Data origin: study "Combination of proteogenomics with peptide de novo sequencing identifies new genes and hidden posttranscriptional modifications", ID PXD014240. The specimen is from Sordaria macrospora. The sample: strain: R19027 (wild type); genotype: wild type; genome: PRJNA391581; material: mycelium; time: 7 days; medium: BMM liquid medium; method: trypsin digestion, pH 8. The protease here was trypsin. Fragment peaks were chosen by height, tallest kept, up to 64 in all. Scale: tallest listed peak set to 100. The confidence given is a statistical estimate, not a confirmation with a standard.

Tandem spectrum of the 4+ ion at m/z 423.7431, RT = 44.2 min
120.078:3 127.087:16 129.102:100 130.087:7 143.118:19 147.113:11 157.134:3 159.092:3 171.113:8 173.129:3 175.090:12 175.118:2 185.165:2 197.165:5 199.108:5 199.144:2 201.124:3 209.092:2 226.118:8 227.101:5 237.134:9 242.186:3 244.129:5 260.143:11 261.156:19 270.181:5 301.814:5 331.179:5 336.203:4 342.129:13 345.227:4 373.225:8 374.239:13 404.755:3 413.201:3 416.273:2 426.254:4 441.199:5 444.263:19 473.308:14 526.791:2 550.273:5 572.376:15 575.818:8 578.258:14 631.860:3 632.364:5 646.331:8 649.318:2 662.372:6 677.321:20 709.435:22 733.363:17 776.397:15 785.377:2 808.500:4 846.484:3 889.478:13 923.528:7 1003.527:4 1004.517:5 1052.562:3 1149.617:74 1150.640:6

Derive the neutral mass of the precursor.
1690.943 Da = 4 × (m/z − 1.00728).

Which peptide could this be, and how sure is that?
* VAMKIPEDVHVVINK (prob. 0.99)

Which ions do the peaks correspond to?
147.113: y1+, 261.156: y2+, 374.239: y3+, 473.308: y4+, 572.376: y5+, 709.435: y6+, 808.500: y7+, 404.755: y7++, 923.528: y8+, 526.791: y9++, 1149.617: y10+, 631.860: y11++, 171.113: b2+, 129.102: y1-H2O+, 130.087: y1-NH3+, 244.129: y2-NH3+, 143.118: a2+, 846.484: precursor++, 331.179: internal AMK, 336.203: internal VHV, 342.129: internal PED, 373.225: internal MKI, 441.199: internal PEDV, 444.263: internal AMKI, 578.258: internal PEDVH, 677.321: internal PEDVHV

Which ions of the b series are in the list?
b2.

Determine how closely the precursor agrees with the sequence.
By calculation the m/z is 423.7433, which means an error of -0.4 ppm.